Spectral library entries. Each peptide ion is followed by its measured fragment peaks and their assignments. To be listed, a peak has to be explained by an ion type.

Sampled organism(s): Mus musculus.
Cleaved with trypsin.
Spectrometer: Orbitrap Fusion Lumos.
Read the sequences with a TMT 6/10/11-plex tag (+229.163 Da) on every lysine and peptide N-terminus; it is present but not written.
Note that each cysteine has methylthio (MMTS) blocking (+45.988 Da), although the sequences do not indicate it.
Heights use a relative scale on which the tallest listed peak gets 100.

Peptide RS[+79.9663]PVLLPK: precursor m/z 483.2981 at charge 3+
473.3276 (100) [y2+]
431.7404 (26) [b5++]
455.2919 (23) [b2-H3PO4+]
277.1381 (22) [b2++]
376.2752 (21) [y1+]
375.1985 (21) [b4++]
228.1496 (21) [b2-H3PO4++]
230.1698 (20) [intact tag]
450.6374 (19) [precursor-H3PO4+++]
586.4115 (17) [y3+]
237.1674 (13) [y2++]
699.4956 (13) [y4+]
169.1332 (11) [int PV-CO]
197.1281 (9) [int PV]
895.6137 (9) [y6+]
310.2122 (8) [int PVL]
488.2824 (8) [b6++]
193.6390 (6) [b1++]
382.7523 (4) [b5-H3PO4++]
732.3638 (4) [b4-NH3+]
877.5824 (3) [b6-H3PO4+]
862.4737 (3) [b5+]
276.6761 (2) [b3-H3PO4++]
439.2942 (2) [b6-H3PO4++]
764.4974 (2) [b5-H3PO4+]
455.3174 (2) [y2-H2O+]
975.5566 (2) [b6+]
845.4455 (1) [b5-NH3+]
Probability: 0.99

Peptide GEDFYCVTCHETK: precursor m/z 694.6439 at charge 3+
230.1697 (100) [intact tag]
477.3227 (88) [y2+]
606.3652 (87) [y3+]
841.3912 (73) [b5+]
376.2751 (70) [y1+]
990.3876 (67) [b6+]
678.3286 (66) [b4+]
110.0711 (59) [H immonium]
531.2603 (52) [b3+]
136.0754 (46) [Y immonium]
743.4237 (43) [y4+]
372.2155 (34) [y4++]
993.4661 (30) [y6+]
892.4194 (24) [y5+]
1089.4548 (22) [b7+]
963.3979 (18) [a6+ iso1]
688.9748 (18) [precursor-NH3+++]
1190.5018 (17) [b8+]
120.0805 (17) [F immonium]
1340.5026 (16) [b9+ iso1]
962.3944 (16) [a6+]
497.2375 (15) [y6++]
813.3964 (15) [a5+]
588.3547 (14) [y3-H2O+]
1172.4924 (12) [b8-H2O+]
287.0628 (12) [int CH]
446.7137 (12) [y5++]
1339.4990 (11) [b9+]
102.0547 (9) [E immonium]
201.1228 (8) [int VT]
1092.5376 (7) [y7+]
1061.4625 (7) [a7+]
Probability: 0.99